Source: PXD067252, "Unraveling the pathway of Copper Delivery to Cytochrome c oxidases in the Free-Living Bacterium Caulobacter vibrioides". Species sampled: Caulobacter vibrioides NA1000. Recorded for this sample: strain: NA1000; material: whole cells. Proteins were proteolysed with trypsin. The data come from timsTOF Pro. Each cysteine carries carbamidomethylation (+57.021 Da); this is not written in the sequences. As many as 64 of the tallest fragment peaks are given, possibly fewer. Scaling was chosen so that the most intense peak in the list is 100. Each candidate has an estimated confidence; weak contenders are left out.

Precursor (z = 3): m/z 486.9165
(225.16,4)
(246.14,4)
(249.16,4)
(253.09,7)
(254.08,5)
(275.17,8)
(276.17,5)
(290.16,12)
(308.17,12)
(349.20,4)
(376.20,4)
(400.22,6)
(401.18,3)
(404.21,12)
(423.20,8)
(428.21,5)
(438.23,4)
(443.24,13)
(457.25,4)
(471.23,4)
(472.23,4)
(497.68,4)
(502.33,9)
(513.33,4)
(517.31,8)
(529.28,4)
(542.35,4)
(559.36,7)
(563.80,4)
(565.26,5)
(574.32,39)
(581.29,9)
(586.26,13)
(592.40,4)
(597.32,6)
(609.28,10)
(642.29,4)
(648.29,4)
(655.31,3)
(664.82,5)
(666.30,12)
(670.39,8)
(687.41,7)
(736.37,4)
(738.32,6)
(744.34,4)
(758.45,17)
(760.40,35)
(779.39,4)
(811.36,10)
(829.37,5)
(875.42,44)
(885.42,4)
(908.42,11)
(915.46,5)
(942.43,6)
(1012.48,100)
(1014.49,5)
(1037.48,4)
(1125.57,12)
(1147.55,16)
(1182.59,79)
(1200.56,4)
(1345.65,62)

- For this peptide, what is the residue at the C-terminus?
  It is lysine (K).

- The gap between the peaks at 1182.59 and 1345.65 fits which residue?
  The gap comes to 163.06. The residue that fits is tyrosine (Y), residue mass 163.06.

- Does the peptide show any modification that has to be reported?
  Modifications to report: none.

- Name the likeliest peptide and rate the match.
  - LYGLHDWGLEGAK - confident, 99%

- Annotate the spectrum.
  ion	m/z
a2	249.16
int HD	253.09
y3	275.17
int GLH	308.17
y4	404.21
int YGLH	471.23
y6	574.32
y12-NH3²⁺	664.82
y7	760.40
y8	875.42
b7	885.42
y9	1012.48
y10	1125.57
y11	1182.59
y12	1345.65

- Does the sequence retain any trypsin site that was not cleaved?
  No missed sites.

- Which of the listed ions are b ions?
  b7.

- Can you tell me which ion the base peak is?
  The ion y9 gives the peak at m/z 1012.48; it corresponds to the last 9 residues (HDWGLEGAK), charge 1+.

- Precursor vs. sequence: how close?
  Taking 486.9174 as the calculated m/z, the error equals -1.8 ppm.